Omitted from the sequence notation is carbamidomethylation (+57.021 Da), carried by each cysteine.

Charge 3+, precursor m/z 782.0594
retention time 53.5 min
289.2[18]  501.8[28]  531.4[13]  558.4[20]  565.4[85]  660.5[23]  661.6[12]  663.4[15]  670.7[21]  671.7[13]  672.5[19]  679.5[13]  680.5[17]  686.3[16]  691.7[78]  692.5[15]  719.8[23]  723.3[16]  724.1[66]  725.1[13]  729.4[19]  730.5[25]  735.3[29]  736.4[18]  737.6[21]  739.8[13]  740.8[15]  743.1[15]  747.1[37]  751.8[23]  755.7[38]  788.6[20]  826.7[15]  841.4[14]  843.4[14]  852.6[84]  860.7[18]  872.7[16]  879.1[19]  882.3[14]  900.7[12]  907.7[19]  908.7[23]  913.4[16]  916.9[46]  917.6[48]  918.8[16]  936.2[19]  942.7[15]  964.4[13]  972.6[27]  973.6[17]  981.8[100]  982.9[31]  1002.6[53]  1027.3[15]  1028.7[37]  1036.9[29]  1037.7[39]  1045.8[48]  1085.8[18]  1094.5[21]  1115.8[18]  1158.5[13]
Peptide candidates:
#1 [Formyl]-LIQEEKESTELRAEEIENR - 0.70
#2 another sequence or form - 0.30
Precursor neutral mass: 2343.156 Da
Explained peaks:
289.2[18](y2)  501.8[28](?)  531.4[13](y4)  558.4[20](?)  565.4[85](y9²⁺)  660.5[23](y5)  661.6[12](y5+i)  663.4[15](?)  670.7[21](?)  671.7[13](?)  672.5[19](?)  679.5[13](?)  680.5[17](y11²⁺)  686.3[16](?)  691.7[78](?)  692.5[15](?)  719.8[23](?)  723.3[16](?)  724.1[66](y12²⁺)  725.1[13](?)  729.4[19](?)  730.5[25](?)  735.3[29](y18³⁺)  736.4[18](?)  737.6[21](?)  739.8[13](?)  740.8[15](?)  743.1[15](b12²⁺)  747.1[37](?)  751.8[23](?)  755.7[38](?)  788.6[20](y13²⁺)  826.7[15](?)  841.4[14](?)  843.4[14](?)  852.6[84](y14²⁺)  860.7[18](?)  872.7[16](?)  879.1[19](?)  882.3[14](?)  900.7[12](?)  907.7[19](b15²⁺)  908.7[23](?)  913.4[16](?)  916.9[46](y15²⁺)  917.6[48](?)  918.8[16](?)  936.2[19](?)  942.7[15](?)  964.4[13](b16²⁺)  972.6[27](?)  973.6[17](?)  981.8[100](y16²⁺)  982.9[31](?)  1002.6[53](?)  1027.3[15](?)  1028.7[37](b17²⁺)  1036.9[29](?)  1037.7[39](?)  1045.8[48](y17²⁺)  1085.8[18](b18²⁺)  1094.5[21](?)  1115.8[18](?)  1158.5[13](?)

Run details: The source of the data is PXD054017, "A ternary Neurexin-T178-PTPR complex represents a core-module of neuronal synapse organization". Species listed for the study: Mus musculus and Rattus norvegicus. Experimental condition: material: brain membrane fraction; treatment: affinity purification with anti-RTN4R; method: Orbitrap Elite, CID top10. The digest was prepared with trypsin. The fragment scans are low resolution (about ±0.5 m/z).